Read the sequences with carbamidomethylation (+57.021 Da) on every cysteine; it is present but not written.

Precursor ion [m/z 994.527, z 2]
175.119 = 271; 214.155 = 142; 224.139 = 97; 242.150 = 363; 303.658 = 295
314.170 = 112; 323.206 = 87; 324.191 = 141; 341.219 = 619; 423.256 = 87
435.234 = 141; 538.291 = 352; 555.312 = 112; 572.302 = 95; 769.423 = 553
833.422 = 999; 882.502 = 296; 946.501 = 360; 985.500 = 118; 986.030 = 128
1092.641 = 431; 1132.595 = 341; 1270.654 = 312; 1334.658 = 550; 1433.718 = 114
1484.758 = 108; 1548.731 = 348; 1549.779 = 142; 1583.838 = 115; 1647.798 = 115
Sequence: QLVVDVSDSVLPVSDLM(+15.99)R
ID confidence: very strong
Mods: oxidation on M17
Formula: C85H146N22O30S
Backbone bonds with an ion: 10 of 17
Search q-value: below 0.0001
Interpreted peaks: y1 = 175.119; a2 = 214.155; b2-18 = 224.139; b2 = 242.150; internal VVD = 314.170; b3-18 = 323.206; b3-17 = 324.191; b3 = 341.219; b4-17 = 423.256; y3 = 435.234; b5-17 = 538.291; b5 = 555.312; y7-64 = 769.423; y7 = 833.422; y8-64 = 882.502; y8 = 946.501; parent-18(2+) = 985.500; y10 = 1132.595; y12-64 = 1270.654; y12 = 1334.658; y13 = 1433.718; y14-64 = 1484.758; y14 = 1548.731; y15 = 1647.798

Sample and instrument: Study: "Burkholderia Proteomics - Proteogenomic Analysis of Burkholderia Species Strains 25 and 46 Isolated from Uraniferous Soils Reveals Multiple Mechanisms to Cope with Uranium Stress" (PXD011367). The sample was obtained from Burkholderia sp. H5.7(2011). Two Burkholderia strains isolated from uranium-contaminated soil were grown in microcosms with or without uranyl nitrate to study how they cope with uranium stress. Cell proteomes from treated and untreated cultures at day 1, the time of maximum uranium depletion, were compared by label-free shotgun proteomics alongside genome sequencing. Sample details: strain: SRS-46; genome: SAMN08567954; material: cells; treatment: uranyl nitrate; dose: 1000 µM uranium; time: 1 day; medium: 4 M medium with 0.04% yeast extract. The sample was digested using trypsin. For these measurements the instrument was Q Exactive.